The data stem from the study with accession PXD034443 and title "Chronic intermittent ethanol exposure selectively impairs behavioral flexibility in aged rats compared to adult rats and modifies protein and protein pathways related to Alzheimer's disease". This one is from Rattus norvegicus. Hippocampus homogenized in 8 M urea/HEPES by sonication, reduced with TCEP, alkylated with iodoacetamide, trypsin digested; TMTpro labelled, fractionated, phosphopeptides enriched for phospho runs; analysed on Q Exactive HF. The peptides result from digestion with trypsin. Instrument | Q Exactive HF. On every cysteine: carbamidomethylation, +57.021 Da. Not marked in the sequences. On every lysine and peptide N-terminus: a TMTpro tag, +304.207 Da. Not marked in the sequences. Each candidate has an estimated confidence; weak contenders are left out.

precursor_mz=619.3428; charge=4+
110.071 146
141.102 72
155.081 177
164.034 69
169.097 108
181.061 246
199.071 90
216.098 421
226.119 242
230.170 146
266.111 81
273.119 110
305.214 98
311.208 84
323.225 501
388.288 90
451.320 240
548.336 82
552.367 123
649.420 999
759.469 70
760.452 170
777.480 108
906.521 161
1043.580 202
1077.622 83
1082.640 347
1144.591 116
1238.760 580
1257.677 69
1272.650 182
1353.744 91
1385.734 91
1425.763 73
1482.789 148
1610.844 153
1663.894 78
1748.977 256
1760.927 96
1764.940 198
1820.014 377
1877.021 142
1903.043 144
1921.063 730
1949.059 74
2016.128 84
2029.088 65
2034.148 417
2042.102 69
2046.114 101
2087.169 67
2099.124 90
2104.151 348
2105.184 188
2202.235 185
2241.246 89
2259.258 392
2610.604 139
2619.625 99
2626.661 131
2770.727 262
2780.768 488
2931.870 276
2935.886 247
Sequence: SQGPALTASQSVHEQPTK
Certainty: 0.90
PTMs: only the fixed ones | Theoretical neutral mass: 2473.3422 Da | Precursor mass error: -0.0 ppm | Intensity explained: 18% | Bonds covered: 6 of 17 | Protein: non-specific serine/threonine protein kinase (Tnik, A0A0G2K490) | Protein's organism: Rattus norvegicus | Precursor neutral mass: 2473.342 Da | Order not shown by the fragments: S1-V12
Fragment matches:
110.071 146 H immonium
141.102 72 unknown
155.081 177 unknown
164.034 69 unknown
169.097 108 unknown
181.061 246 unknown
199.071 90 unknown
216.098 421 unknown
226.119 242 unknown
230.170 146 unknown
266.111 81 unknown
273.119 110 unknown
305.214 98 intact tag
311.208 84 unknown
323.225 501 unknown
388.288 90 unknown
451.320 240 y1
548.336 82 unknown
552.367 123 y2
649.420 999 y3
759.469 70 y4-H2O
760.452 170 y4-NH3
777.480 108 y4
906.521 161 y5
1043.580 202 y6
1077.622 83 unknown
1082.640 347 unknown
1144.591 116 unknown
1238.760 580 unknown
1257.677 69 unknown
1272.650 182 unknown
1353.744 91 unknown
1385.734 91 unknown
1425.763 73 unknown
1482.789 148 unknown
1610.844 153 unknown
1663.894 78 unknown
1748.977 256 unknown
1760.927 96 unknown
1764.940 198 unknown
1820.014 377 unknown
1877.021 142 unknown
1903.043 144 unknown
1921.063 730 unknown
1949.059 74 unknown
2016.128 84 unknown
2029.088 65 unknown
2034.148 417 unknown
2042.102 69 unknown
2046.114 101 unknown
2087.169 67 unknown
2099.124 90 unknown
2104.151 348 unknown
2105.184 188 unknown
2202.235 185 unknown
2241.246 89 unknown
2259.258 392 unknown
2610.604 139 unknown
2619.625 99 unknown
2626.661 131 unknown
2770.727 262 unknown
2780.768 488 unknown
2931.870 276 unknown
2935.886 247 unknown